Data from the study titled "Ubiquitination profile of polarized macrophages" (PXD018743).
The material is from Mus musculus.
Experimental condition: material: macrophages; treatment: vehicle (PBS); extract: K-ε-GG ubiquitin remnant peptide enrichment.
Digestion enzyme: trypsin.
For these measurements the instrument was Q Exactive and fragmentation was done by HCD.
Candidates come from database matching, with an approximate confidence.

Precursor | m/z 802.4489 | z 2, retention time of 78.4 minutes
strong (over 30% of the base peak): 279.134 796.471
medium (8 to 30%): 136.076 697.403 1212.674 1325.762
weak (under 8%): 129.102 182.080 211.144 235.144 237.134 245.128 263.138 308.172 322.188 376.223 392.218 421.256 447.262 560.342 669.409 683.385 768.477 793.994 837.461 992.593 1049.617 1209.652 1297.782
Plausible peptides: {"VYIIAHVPVGYLPY": 0.99}
Modified residues: none | Calculated monoisotopic mass: 1602.8810 Da | Precursor error: +1.4 ppm | Matched intensity: 95% | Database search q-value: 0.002 | Species: Mus musculus | Order not fixed by the main ion series: V1-Y2, I4-A5
Assigned peaks: 136.076 = Y immonium, 182.080 = y1, 211.144 = int. LP, 235.144 = a2, 237.134 = int. HV, 245.128 = b2-H2O, 263.138 = b2, 279.134 = y2, 308.172 = int. AHV, 322.188 = int. IAH, 376.223 = b3, 392.218 = y3, 421.256 = int. IAHV, 447.262 = b8++, 560.342 = b5, 669.409 = a6, 697.403 = b6, 768.477 = a7, 796.471 = b7, 992.593 = b9, 1049.617 = b10, 1212.674 = b11, 1325.762 = b12